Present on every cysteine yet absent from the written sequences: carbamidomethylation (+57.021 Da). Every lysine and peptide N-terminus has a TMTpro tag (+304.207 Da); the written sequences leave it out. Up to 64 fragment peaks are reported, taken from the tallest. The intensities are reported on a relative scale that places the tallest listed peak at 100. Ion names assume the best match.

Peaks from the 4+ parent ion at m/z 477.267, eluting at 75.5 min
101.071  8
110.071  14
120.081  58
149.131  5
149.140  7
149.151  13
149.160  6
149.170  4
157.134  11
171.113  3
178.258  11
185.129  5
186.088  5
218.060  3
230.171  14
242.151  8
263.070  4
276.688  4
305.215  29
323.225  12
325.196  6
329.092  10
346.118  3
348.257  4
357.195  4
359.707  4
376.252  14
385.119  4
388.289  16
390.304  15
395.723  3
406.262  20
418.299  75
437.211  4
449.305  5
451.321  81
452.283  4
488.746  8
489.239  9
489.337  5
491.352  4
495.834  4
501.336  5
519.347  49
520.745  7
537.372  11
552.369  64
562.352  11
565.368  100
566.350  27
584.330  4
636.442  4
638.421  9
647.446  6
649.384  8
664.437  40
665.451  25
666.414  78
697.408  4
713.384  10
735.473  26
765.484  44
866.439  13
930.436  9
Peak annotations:
- y(1) +K, 451.321
- y(2) +D, 566.350
- y(3) +M(+15.99), 713.384
- y(3)++, 357.195
- y(4)++ +C, 437.211
- y(5) +G, 930.436
- b(1) +L, 418.299
- b(2) +F, 565.368
- b(3) +V, 664.437
- b(4) +A, 735.473
- y(3)-CH4SO, 649.384
- y(3)-CH4SO++, 325.196
- y(5)-CH4SO, 866.439
- y(6)-H2O++, 520.745
- a(1), 390.304
- a(2), 537.372
- a(3), 636.442
- internal-AL-CO, 157.134
- internal-VA, 171.113
- internal-AL, 185.129
- internal-QG, 186.088
- internal-GC, 218.060
- internal-LQ, 242.151
- internal-M(+15.99)D, 263.070
- internal-QGC, 346.118
- imm. Q, 101.071
- imm. F, 120.081
- intact tag, 305.215
Potential peptides:
1) LFVALQGCM(+15.99)DK - almost certain, 99%
PTMs: oxidation on M9
Formula: C72[13C]14H142N16[15N]4O23S2
Explained intensity: 54%
From protein: Very long-chain specific acyl-CoA dehydrogenase, mitochondrial (Acadvl, P50544)
Protein positions: 471-481
Organism: Mus musculus
Observed mass: 1905.039 Da

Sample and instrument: Origin (species): Mus musculus. Sample details: material: heart. Proteins were digested with trypsin. The peptide ions were fragmented by HCD; the mass spectrometer was Orbitrap Fusion Lumos.